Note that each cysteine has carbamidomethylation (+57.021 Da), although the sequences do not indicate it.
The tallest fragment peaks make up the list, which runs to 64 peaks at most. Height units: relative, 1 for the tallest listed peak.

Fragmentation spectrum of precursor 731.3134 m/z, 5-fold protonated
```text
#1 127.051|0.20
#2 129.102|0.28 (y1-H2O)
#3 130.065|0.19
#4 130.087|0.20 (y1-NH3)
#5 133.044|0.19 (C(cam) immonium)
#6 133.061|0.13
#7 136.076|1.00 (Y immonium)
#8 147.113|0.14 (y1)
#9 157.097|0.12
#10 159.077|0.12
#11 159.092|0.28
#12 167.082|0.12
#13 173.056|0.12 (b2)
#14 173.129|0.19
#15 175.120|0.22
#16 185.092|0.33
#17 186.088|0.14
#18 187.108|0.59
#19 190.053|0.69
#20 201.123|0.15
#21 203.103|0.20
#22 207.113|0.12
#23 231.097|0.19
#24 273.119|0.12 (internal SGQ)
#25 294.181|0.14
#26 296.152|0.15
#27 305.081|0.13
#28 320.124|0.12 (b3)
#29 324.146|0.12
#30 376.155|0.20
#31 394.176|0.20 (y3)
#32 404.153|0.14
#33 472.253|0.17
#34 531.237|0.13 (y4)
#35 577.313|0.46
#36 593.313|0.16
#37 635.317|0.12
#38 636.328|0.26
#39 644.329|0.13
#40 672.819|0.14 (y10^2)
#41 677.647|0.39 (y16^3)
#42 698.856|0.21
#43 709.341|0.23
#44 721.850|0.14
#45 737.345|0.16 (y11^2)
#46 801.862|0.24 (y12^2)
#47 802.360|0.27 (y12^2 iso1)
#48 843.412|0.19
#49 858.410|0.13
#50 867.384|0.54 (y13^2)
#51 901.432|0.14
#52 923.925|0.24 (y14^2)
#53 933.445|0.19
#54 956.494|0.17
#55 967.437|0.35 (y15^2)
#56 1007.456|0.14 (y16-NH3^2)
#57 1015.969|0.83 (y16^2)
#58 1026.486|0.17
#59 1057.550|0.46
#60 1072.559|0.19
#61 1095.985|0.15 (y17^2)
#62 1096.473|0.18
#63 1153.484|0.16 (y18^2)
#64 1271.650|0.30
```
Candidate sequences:
- GDFSGQMYETTEDCPSIMEQ(deam)FHMREIHSCK at M+1 (0.90)
Molecular formula: C152H227N41O54S5; Matched intensity: 41%; Bonds covered: 14 of 29; Protein's organism: Homo sapiens; Measured neutral mass: 3651.531 Da (M+1 peak)

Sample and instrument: Source organism: Homo sapiens. Sample details: material: lens fiber cells; extract: urea-insoluble fraction; lens region: cortex. Enzymatic digestion was performed using trypsin. Acquired on Q Exactive with HCD.